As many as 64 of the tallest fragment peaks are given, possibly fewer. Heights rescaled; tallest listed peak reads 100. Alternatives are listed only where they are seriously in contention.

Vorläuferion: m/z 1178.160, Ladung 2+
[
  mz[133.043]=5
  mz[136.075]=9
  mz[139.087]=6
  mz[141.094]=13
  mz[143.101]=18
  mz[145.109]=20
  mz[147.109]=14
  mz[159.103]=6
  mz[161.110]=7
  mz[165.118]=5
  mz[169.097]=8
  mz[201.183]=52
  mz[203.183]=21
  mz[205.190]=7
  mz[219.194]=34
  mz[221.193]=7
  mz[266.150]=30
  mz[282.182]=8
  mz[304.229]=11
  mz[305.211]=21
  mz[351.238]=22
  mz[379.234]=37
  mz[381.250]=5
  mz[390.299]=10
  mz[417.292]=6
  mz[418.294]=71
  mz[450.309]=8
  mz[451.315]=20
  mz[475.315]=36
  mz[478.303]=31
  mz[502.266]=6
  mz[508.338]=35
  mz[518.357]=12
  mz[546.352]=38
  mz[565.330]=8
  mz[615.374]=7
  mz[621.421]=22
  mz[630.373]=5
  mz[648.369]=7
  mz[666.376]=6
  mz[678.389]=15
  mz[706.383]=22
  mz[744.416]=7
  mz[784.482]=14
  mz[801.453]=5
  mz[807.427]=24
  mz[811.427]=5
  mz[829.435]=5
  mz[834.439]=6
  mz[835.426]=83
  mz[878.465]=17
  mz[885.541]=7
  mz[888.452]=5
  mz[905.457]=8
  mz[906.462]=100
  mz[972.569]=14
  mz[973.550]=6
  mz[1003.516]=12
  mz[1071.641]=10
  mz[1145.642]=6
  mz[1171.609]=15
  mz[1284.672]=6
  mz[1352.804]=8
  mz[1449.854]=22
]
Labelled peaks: y1+ +K(itraq8) (451.315), y2+ +G (508.338), y3+ +L (621.421), y4+ +Y (784.482), y5+ +T (885.541), y6+ +S (972.569), y7+ +V (1071.641), y10+ +PAI (1352.804), y11+ +P (1449.854), b1+ +(itraq8)-L (418.294), b2+ +G (475.315), b3+ +A (546.352), b4+ +C(cam) (706.383), b5+ +E (835.426), b6+ +A (906.462), b7+ +P (1003.516), b9+ +PA (1171.609), b10+ +I (1284.672), b6-H2O+ (888.452), a1+ (390.299), a3+ (518.357), a4+ (678.389), a5+ (807.427), a6+ (878.465), internal-AP (169.097), internal-APP (266.150), internal-PAI (282.182), internal-PPAI (379.234), internal-PAIV (381.250), internal-PPAIV (478.303), internal-PPAIVS (565.330), imm C(cam) (133.043), imm Y (136.075), tag ion (305.211)
Matches: {"(itraq8)-LGAC(cam)EAPPAIVSTYLGK(itraq8)": "99%"}
Modified residues: an iTRAQ 8-plex tag on the N-terminus, carbamidomethylation on C4 and an iTRAQ 8-plex tag on K17 | Formula: C92[13C]14H175N25[15N]2O30S | Matched intensity: 70% | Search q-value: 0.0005 | From protein: GLNA, glutamine synthase (GLNA, B7G6Q6) | Taxon: Phaeodactylum tricornutum | Order not fixed by the main ion series: P8-A9

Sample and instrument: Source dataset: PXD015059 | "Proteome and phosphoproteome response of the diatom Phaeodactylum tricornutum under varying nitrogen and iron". The material is from Phaeodactylum tricornutum. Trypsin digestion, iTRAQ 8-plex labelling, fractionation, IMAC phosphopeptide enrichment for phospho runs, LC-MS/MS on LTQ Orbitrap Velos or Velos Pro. Recorded for this sample: material: cells. Enzyme: trypsin. Instrument: LTQ Orbitrap Velos.